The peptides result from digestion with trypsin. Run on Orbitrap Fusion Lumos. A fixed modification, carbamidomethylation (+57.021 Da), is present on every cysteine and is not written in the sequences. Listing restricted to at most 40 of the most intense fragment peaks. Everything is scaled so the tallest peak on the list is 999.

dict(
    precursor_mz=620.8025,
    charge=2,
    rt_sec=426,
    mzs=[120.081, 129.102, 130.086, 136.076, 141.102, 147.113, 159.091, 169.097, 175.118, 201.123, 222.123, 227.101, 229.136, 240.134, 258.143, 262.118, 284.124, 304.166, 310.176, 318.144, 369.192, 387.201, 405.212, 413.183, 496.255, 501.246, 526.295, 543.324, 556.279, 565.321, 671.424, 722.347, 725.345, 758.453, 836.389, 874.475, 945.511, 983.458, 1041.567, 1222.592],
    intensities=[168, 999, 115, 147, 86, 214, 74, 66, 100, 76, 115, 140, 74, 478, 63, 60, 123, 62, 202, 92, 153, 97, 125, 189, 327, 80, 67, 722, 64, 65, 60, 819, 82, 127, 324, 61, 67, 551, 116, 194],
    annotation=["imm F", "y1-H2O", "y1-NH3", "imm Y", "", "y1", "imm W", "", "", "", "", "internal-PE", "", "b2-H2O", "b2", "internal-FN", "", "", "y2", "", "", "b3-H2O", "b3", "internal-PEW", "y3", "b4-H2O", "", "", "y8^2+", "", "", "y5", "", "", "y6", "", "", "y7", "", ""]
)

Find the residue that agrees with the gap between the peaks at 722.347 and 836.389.
Observed difference: 114.042. Matching residue: asparagine (N). Residue mass: 114.043.

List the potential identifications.
#1 EKFNPEWYK	0.99

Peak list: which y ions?
y1, y2, y3, y5, y6, y7 and y8.

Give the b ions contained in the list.
b2 and b3.

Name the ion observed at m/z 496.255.
m/z 496.255 corresponds to y3, i.e. the last 3 residues (WYK), charge 1+.